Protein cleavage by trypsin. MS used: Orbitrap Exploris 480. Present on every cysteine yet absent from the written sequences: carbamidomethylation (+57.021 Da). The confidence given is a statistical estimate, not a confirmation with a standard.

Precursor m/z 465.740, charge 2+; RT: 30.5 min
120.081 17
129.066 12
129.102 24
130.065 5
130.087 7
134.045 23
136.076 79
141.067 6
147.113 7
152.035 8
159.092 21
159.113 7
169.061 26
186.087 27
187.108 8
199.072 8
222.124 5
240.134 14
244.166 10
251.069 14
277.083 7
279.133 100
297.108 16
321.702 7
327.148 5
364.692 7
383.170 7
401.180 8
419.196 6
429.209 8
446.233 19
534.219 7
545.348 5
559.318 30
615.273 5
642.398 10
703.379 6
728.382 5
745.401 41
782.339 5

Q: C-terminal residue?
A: Lysine, K.

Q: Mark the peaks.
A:
y1 +K	147.11
y4 +NNA	446.23
y5 +L	559.32
y6 +W	745.40
b2 +GQ	186.09
y1-H2O	129.10
y1-NH3	130.09
y4-NH3	429.21
y6-NH3	728.38
y6-NH3^2	364.69
b2-NH3	169.06
immonium W	159.09

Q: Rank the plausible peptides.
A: GQWLNNAK
Reliability: very high, 99%
Close rivals: none